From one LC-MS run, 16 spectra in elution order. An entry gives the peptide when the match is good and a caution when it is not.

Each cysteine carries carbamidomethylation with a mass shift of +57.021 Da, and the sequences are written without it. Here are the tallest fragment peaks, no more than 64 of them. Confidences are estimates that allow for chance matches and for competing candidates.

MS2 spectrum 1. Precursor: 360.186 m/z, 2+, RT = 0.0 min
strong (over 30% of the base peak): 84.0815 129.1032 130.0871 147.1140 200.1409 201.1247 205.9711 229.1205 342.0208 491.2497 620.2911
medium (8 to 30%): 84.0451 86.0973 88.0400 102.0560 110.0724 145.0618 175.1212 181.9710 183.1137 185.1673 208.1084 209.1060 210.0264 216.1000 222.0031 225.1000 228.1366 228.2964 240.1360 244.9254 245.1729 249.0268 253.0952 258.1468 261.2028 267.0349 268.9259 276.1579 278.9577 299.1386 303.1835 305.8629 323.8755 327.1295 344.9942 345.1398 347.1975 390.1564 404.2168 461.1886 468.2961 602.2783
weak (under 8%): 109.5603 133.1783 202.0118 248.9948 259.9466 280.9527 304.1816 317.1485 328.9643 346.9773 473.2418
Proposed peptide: VESGAEK (0.90)
Peak labels: y1 (147.11), y2 (276.16), y3 (347.20), y4 (404.22), y5 (491.25), y6 (620.29), b2 (229.12), y1-H2O (129.10), y1-NH3 (130.09), y2-H2O (258.15), y5-H2O (473.24), y6-H2O (602.28), a2 (201.12), internal-SGA (216.10), immonium E-H2O (84.05), immonium K-NH3 (84.08), immonium E (102.06)

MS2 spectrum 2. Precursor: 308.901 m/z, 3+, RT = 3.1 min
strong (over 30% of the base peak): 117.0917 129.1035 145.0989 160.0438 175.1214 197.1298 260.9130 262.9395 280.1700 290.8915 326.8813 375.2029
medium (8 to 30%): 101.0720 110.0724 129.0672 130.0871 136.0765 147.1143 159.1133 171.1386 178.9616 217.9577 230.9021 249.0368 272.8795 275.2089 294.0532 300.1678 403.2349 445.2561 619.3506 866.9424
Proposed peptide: unassigned

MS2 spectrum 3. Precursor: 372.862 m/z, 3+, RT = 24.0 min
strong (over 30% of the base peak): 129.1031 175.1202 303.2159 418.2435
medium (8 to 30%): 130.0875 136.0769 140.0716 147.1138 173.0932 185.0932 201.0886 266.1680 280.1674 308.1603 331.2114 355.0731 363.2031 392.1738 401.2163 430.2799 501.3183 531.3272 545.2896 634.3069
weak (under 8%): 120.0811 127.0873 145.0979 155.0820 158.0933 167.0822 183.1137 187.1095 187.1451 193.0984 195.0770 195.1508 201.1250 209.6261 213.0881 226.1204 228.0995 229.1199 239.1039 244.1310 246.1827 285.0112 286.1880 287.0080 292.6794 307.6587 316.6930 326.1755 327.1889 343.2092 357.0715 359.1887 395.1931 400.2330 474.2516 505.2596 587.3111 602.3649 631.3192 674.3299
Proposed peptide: not identified

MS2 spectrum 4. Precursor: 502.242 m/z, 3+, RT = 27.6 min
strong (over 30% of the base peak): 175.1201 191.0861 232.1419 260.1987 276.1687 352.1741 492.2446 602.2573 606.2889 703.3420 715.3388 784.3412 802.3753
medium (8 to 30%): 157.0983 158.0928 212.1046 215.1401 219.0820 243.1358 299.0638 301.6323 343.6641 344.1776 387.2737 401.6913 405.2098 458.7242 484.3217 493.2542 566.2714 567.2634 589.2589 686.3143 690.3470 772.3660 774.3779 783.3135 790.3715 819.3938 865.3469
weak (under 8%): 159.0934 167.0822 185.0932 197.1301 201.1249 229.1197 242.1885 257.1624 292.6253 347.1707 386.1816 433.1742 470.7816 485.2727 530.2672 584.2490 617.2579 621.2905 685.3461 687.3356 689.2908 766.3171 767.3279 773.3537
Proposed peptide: unidentified

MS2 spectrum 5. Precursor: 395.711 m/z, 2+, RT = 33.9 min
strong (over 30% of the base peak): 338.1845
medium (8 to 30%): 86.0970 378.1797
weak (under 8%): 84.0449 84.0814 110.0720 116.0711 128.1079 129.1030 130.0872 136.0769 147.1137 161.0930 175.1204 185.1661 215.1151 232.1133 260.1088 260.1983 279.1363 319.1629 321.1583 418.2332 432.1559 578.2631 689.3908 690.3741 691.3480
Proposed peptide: VICVGDK (0.95)
Protein match: ATP synthase subunit gamma (732965, Q1HPX4)
Peak labels: y1 (147.11), y3 (319.16), y4 (418.23), y5 (578.26), y6 (691.35), y1-H2O (129.10), y1-NH3 (130.09), a2 (185.17), immonium K-NH3 (84.08), immonium L/I (86.10)

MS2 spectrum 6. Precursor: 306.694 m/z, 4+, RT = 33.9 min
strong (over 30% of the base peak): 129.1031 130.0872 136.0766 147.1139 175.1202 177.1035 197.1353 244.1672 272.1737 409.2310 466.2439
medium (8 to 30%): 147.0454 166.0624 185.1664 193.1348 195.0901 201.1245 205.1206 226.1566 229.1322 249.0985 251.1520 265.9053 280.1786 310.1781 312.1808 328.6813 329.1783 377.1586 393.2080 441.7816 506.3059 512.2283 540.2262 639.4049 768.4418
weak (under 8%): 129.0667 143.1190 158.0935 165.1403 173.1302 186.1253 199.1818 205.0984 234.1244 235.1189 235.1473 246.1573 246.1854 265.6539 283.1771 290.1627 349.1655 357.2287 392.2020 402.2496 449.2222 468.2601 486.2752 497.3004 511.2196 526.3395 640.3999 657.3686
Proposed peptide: IVESLRPGKPK (0.95)
Protein match: CRAL-TRIO domain-containing protein (A0A8R1WF07)
Peak labels: y1 (147.11), y2 (244.17), y5 (526.34), y8^2 (441.78), y9^2 (506.31), y1-H2O (129.10), y1-NH3 (130.09), y2-H2O (226.16), y9-H2O^2 (497.30), a2 (185.17)

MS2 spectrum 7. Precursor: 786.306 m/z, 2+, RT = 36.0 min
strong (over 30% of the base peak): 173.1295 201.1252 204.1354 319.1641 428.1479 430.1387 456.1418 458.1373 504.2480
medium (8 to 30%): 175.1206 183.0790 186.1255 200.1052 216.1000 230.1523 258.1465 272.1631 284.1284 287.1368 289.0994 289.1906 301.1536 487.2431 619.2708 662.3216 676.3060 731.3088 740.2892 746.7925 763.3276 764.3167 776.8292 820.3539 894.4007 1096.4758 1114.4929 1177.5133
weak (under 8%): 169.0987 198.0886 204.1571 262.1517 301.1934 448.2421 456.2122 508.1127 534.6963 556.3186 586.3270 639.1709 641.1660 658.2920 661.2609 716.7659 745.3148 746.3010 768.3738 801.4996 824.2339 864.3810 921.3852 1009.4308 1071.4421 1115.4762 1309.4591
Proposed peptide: unassigned

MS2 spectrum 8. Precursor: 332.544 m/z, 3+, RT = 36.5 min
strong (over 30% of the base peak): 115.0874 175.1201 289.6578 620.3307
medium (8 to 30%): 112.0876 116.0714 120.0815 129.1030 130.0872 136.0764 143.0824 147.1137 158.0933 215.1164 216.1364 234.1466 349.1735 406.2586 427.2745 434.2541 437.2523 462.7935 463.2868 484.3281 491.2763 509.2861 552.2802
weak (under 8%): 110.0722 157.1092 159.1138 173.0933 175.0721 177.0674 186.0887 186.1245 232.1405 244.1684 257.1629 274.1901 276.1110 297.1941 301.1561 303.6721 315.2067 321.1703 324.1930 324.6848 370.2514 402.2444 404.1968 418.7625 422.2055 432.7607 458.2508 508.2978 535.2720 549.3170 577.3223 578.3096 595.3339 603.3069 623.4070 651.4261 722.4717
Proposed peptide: AANVRPLVR (0.95)
Protein match: Exportin-2 (A0A8R2ANK0)
Peak labels: y1 (175.12), y2 (274.19), y4 (484.33), y6^2 (370.25), y7^2 (427.27), y8^2 (462.79), b2 (143.08), y1-H2O (157.11), y1-NH3 (158.09), y2-NH3 (257.16), y5-NH3 (623.41), y6-NH3 (722.47), y7-NH3^2 (418.76), a2 (115.09), immonium R-NH3 (112.09)

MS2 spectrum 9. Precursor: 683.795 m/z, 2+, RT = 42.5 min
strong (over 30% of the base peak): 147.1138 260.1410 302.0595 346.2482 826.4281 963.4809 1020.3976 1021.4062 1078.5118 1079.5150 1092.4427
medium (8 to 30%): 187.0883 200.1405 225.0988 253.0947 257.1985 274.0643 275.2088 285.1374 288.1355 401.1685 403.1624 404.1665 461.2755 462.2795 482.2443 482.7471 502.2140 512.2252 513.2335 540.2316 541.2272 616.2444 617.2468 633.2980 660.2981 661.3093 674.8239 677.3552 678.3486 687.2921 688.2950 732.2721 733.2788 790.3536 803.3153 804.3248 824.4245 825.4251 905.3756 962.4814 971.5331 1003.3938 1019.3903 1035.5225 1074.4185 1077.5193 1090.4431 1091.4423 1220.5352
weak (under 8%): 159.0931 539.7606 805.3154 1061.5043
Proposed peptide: no confident match

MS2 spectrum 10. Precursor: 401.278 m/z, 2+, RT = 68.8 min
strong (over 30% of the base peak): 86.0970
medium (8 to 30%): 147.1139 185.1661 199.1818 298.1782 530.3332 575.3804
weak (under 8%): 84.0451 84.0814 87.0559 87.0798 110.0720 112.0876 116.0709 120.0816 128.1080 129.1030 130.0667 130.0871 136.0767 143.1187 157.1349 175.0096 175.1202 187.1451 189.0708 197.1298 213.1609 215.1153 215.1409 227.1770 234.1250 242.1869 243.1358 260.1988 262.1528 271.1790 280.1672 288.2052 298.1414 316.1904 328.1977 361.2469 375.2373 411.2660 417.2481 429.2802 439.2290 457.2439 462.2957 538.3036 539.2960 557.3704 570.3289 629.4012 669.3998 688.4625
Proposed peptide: IILTTLK (0.95)
Protein match: leucine--tRNA ligase (A0A8R2M102)
Peak labels: y1 (147.11), y2 (260.20), y3 (361.25), y4 (462.30), y5 (575.38), y6 (688.46), b2 (227.18), y1-H2O (129.10), y1-NH3 (130.09), y2-H2O (242.19), y5-H2O (557.37), a2 (199.18), internal-LT-CO (187.15), internal-LT-H2O (197.13), internal-LT (215.14), internal-LTT-H2O (298.18), internal-LTT (316.19), immonium K-NH3 (84.08), immonium L/I (86.10)

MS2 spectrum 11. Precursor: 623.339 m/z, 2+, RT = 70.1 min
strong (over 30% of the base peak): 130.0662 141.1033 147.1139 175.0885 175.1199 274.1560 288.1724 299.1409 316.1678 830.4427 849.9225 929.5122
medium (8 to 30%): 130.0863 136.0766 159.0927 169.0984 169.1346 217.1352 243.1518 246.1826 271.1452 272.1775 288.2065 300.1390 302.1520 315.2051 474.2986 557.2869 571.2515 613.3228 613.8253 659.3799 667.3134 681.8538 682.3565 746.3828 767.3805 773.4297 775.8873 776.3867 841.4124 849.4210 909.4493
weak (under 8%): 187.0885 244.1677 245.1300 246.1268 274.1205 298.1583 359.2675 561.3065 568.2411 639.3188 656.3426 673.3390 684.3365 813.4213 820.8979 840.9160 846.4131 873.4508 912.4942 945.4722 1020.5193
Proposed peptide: no peptide assigned

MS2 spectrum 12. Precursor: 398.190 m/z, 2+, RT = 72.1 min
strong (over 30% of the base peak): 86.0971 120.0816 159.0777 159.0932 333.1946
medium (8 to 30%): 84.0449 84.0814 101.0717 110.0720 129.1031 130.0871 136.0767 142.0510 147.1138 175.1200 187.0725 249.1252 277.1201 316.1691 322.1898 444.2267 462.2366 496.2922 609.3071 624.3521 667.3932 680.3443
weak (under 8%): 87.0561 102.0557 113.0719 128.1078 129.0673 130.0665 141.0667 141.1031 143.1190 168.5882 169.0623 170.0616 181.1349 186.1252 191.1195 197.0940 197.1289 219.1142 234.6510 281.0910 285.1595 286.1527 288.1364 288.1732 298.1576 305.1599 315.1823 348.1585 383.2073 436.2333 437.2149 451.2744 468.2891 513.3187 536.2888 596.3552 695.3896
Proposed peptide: DAFGSNGK (0.65)
Peak labels: y1 (147.11), y5 (462.24), y6 (609.31), y6^2 (305.16), y7 (680.34), b2 (187.07), y1-H2O (129.10), y1-NH3 (130.09), y2-H2O (186.13), y5-H2O (444.23), b2-H2O (169.06), a2 (159.08), immonium K-NH3 (84.08), immonium N (87.06), immonium F (120.08)

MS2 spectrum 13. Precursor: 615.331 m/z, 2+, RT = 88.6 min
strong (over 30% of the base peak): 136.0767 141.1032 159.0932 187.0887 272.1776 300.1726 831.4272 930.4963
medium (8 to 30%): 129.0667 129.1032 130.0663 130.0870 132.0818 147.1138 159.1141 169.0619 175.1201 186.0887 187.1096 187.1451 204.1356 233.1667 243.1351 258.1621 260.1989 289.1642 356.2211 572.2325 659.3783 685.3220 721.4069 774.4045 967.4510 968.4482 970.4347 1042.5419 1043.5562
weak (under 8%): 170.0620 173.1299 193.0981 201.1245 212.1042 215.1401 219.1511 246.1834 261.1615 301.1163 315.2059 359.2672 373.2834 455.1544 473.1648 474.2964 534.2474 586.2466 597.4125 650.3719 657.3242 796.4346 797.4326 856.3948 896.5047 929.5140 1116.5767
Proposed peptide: none found

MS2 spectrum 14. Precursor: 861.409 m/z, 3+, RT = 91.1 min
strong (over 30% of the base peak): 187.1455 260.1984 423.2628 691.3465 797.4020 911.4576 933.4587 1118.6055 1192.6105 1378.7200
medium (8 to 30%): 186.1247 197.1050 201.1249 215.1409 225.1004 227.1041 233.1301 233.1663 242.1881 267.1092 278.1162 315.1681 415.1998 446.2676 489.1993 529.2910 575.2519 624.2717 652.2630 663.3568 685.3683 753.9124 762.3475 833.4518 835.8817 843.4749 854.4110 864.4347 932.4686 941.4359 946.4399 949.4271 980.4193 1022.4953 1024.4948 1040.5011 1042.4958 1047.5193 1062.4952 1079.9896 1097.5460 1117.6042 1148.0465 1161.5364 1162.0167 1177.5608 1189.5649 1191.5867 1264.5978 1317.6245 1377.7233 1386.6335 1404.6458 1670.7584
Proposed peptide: not identified

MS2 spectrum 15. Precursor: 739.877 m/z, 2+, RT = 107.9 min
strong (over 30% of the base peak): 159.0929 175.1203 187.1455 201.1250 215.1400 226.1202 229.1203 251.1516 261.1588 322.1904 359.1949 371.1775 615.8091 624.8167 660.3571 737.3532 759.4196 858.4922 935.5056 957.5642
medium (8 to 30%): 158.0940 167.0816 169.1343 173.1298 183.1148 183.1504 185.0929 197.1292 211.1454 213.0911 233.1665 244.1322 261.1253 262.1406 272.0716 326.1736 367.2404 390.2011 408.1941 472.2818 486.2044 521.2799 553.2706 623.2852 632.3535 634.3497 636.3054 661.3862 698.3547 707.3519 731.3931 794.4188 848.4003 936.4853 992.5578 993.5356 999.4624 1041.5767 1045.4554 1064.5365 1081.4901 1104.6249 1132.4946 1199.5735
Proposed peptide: CPLDPYFIIPDK isolated at M+1 (0.15); else EVWETGIDLFNR (0.15)
More than one peptide fits the precursor and some of the fragments.
Peak labels for the leading candidate: y2 (262.14), y3 (359.19), y4 (472.28), y8 (992.56), b3 (371.18), b4 (486.20), y2-H2O (244.13)

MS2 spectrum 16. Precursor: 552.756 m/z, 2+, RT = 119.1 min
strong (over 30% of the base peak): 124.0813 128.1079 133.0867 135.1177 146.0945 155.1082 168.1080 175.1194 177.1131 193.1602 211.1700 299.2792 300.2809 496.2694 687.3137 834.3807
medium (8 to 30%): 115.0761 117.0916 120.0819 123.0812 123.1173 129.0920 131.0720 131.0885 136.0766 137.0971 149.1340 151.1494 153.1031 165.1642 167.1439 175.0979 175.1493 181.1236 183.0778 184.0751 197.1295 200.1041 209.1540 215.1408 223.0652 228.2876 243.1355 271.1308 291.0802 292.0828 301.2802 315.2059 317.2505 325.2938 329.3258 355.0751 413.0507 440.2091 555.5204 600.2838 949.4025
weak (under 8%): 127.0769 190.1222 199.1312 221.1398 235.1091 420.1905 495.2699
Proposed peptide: no confident match

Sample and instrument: Organism of origin: Bombyx mori. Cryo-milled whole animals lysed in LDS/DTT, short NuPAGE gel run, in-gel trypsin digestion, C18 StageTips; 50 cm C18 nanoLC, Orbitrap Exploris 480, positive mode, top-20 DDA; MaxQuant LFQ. The sample: material: whole animal; time: egg, freshly laid (white); stage: egg. The proteins had been digested by trypsin. Instrument: Orbitrap Exploris 480; fragmentation: HCD.